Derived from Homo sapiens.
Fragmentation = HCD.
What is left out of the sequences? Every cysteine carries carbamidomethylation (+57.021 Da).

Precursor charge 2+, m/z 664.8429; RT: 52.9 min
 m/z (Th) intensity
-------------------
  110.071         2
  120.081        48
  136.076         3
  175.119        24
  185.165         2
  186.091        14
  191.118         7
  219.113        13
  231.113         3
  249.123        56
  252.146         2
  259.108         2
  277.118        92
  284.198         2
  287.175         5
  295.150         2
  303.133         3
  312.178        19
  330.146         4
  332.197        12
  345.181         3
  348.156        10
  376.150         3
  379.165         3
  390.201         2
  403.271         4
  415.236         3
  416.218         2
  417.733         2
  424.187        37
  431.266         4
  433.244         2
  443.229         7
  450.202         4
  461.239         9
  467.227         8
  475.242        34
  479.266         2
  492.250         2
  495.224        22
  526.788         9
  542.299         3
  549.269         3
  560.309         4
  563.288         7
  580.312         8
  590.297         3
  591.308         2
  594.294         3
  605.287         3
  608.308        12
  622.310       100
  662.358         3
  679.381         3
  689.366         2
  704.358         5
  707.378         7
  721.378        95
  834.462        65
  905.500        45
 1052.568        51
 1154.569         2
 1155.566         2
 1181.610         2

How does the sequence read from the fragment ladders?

A precursor at m/z 664.8429 with charge 2+ means a neutral mass of 1327.671 Da.

y series from the C-terminal end, starting value H2O + H+ (19.018):
y1 175.119: +156.101 = R
y2 312.178: +137.059 = H
y3 475.242: +163.064 = Y
y4 622.310: +147.068 = F
y5 721.378: +99.068 = V
y6 834.462: +113.084 = L/I
y7 905.500: +71.038 = A
y8 1052.568: +147.068 = F
y9 1181.610: +129.042 = E
Delta mass, final y ion to intact peptide (MH+): 147.07 = F

b-ion series, N-terminus onward, starting at 1.007 (a proton):
b2 277.118: +276.111 = possibly E + F
b3 424.187: +147.069 = F
b4 495.224: +71.037 = A
b5 608.308: +113.084 = L/I
b6 707.378: +99.070 = V
b? 1154.569: +447.191 = an unread stretch
Subtract the last b ion from the whole peptide (MH+, less water): 156.10 = R

The matching peptide is FEFALVFYHR; 1327.671 Da is its calculated mass. The masses do not tell L from I, so that choice is not read from the ladders.

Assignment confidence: 99%
Peak assignments: 110.071 = Imm-H | 120.081 = Imm-F | 136.076 = Imm-Y | 175.119 = y1 | 191.118 = int. FA-CO | 219.113 = int. FA | 249.123 = a2 | 259.108 = b2-H2O | 277.118 = b2 | 284.198 = int. ALV | 295.150 = y2-NH3 | 312.178 = y2 | 330.146 = int. EFA-H2O | 332.197 = int. FAL | 348.156 = int. EFA | 417.733 = y6^2 | 424.187 = b3 | 431.266 = int. FALV | 461.239 = int. EFAL | 467.227 = a4 | 475.242 = y3 | 495.224 = b4 | 526.788 = y8^2 | 580.312 = a5 | 590.297 = b5-H2O | 591.308 = y9^2 | 605.287 = y4-NH3 | 608.308 = b5 | 622.310 = y4 | 679.381 = a6 | 689.366 = b6-H2O | 704.358 = y5-NH3 | 707.378 = b6 | 721.378 = y5 | 834.462 = y6 | 905.500 = y7 | 1052.568 = y8 | 1154.569 = b9 | 1155.566 = b9 M+1 | 1181.610 = y9